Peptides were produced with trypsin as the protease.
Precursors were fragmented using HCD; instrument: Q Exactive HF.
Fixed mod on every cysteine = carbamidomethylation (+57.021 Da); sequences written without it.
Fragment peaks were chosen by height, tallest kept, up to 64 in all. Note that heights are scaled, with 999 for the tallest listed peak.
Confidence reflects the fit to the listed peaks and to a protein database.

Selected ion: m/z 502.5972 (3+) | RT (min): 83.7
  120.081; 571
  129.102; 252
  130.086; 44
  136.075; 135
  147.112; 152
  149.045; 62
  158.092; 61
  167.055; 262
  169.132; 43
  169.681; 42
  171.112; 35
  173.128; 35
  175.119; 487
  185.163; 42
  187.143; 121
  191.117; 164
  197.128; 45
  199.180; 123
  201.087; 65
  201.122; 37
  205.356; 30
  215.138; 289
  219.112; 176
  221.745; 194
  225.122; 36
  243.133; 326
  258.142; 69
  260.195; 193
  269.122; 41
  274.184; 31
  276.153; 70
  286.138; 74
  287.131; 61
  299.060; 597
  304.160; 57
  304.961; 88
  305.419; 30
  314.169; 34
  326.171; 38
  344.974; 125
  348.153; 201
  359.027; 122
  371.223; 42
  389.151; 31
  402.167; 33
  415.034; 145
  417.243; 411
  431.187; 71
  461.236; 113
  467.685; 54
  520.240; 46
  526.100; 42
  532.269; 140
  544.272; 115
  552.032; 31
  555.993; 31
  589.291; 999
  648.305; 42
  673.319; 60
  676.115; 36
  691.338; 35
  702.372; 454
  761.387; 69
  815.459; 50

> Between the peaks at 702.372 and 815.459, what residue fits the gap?
Delta = 113.087; match: leucine or isoleucine (L/I) (residue mass 113.084).

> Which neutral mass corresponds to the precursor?
Taking the proton mass 1.00728 off the m/z and then multiplying by 3 gives 1504.770 Da.

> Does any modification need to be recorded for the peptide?
None.

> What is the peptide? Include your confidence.
FAELETILGDIER (prob. 0.99)

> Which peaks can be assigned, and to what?
| m/z | ion |
|---|---|
| 120.081 | imm(F) |
| 158.092 | y1-NH3+ |
| 171.112 | internal LG |
| 175.119 | y1+ |
| 187.143 | internal TI-CO |
| 191.117 | a2+ |
| 197.128 | internal TI-H2O |
| 201.087 | internal AE |
| 215.138 | internal TI |
| 219.112 | b2+ |
| 225.122 | internal EL-H2O |
| 243.133 | internal EL |
| 286.138 | internal LGD |
| 287.131 | y2-NH3+ |
| 304.160 | y2+ |
| 314.169 | internal AEL |
| 348.153 | b3+ |
| 417.243 | y3+ |
| 461.236 | b4+ |
| 532.269 | y4+ |
| 589.291 | y5+ |
| 673.319 | b6-H2O+ |
| 702.372 | y6+ |
| 815.459 | y7+ |

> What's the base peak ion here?
The ion observed at m/z 589.291 is y5+. It represents the last 5 residues (GDIER), charge 1+.